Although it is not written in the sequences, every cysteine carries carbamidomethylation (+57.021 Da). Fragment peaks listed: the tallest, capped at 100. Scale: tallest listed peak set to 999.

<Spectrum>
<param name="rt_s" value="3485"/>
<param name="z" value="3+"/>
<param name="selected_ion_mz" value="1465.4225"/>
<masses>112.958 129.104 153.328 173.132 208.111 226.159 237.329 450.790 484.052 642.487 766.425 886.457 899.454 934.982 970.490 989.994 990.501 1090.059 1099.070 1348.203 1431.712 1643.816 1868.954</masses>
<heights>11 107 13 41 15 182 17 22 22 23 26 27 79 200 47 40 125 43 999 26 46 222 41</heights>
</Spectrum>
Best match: (carb)-EEEHPSVTLFRQYLRIRTVQPKPDYGAAVAFFEETAR
ID confidence: low, 60%
Matched peaks: [(989.99, "y18-H2O^2"), (1090.06, "y20-H2O^2"), (1099.07, "y20^2"), (1431.71, "y13"), (1868.95, "y17")]

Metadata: Sample organism: Homo sapiens. Fragmentation method: HCD.